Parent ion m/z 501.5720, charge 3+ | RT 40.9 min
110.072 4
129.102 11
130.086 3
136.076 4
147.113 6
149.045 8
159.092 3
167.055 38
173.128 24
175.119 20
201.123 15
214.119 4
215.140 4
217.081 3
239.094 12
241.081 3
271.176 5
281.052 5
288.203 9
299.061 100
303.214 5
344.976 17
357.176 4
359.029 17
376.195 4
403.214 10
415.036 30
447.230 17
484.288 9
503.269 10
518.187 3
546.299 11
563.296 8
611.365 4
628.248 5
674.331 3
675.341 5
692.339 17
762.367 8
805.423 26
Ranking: {"TGSHNMLSEVANSR": "99%"}
Formula: C59H99N21O23S
Precursor error: -0.1 ppm
Share of listed intensity explained: 15%
From protein: Protein phosphatase 1 regulatory subunit 12B (PPP1R12B, O60237)
Protein positions: 445-458
Observed mass: 1501.694 Da
Order not fixed by the main ion series: T1-M6, N12-S13
Ions assigned:
175.119 → y1
376.195 → y3
447.230 → y4
546.299 → y5
675.341 → y6
762.367 → y7
628.248 → b6
110.072 → imm(H)

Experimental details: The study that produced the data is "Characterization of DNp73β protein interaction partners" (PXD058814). The sample was prepared from Homo sapiens. Conditions of this sample: strain: Saos-2; material: cells; extract: co-immunoprecipitate. The peptides result from digestion with trypsin. Measured on Q Exactive HF (HCD).